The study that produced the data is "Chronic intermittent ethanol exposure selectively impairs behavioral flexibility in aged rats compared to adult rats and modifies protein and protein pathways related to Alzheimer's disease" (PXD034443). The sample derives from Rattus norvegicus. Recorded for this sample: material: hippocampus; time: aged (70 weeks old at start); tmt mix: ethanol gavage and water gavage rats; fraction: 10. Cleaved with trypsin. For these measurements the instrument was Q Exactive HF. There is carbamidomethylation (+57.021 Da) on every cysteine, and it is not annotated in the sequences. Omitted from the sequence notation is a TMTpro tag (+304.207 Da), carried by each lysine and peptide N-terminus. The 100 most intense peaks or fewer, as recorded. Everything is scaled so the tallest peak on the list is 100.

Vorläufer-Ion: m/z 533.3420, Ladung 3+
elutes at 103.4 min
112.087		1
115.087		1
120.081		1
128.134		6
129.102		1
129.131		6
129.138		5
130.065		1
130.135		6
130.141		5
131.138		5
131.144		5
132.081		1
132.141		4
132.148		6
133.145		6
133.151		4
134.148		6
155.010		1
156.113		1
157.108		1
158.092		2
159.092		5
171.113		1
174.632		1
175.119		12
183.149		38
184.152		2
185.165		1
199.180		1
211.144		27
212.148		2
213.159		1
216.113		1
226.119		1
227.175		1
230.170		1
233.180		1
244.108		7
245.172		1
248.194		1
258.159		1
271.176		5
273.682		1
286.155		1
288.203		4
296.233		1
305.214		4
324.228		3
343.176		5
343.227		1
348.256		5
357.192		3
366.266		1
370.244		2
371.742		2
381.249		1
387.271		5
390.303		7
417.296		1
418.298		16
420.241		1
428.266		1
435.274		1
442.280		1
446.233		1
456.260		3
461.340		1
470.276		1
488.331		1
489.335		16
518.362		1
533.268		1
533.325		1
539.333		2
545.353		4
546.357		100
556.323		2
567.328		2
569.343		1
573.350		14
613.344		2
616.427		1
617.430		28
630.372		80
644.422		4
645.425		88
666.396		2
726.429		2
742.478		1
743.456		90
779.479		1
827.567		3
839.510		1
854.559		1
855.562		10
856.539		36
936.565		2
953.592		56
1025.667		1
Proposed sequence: LAGVPLIGWVLR
Confidence in the match: 99%
Lower-ranked matches: none in contention
PTMs: only the fixed ones; Molecular formula: C71[13C]7H129N17[15N]2O16; Cleavages seen: 11 of 11; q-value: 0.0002; Organism: Rattus norvegicus; Measured neutral mass: 1597.004 Da; Order taken from the database: none
Fragment annotation: 546.357 b3, 743.456 y6, 645.425 b4, 630.372 y5, 953.592 y8, 183.149 internal PL-CO, 856.539 y7, 617.430 a4, 211.144 internal PL, 418.298 b1, 489.335 b2, 573.350 y4, 175.119 y1, 855.562 b6, 390.303 a1, 244.108 internal GW, 129.131 tag reporter, 132.148 tag reporter, 134.148 tag reporter, 130.135 tag reporter, 128.134 tag reporter, 133.145 tag reporter, 129.138 tag reporter, 387.271 y3, 131.144 tag reporter, 159.092 immonium W, 343.176 internal GWV, 271.176 y2-NH3, 130.141 tag reporter, 131.138 tag reporter, 133.151 tag reporter, 132.141 tag reporter, 288.203 y2, 305.214 intact tag, 357.192 internal IGW, 324.228 internal PLI, 827.567 a6, 456.260 internal IGWV, 370.244 y3-NH3, 556.323 y4-NH3, 613.344 y5-NH3, 184.152 internal PL-CO M+1, 567.328 internal PLIGW, 726.429 y6-NH3, 936.565 y8-NH3, 212.148 internal PL M+1, 666.396 internal PLIGWV, 158.092 y1-NH3, 381.249 internal PLIG, 518.362 a3, 213.159 internal VL, 199.180 internal LI-CO, 742.478 b5, 258.159 internal WV-CO, 216.113 internal GW-CO, 286.155 internal WV, 461.340 a2, 185.165 internal VL-CO, 1025.667 b8, 839.510 y7-NH3, 171.113 internal IG, 227.175 internal LI, 470.276 internal LIGW, 112.087 immonium R-NH3, 157.108 y1-H2O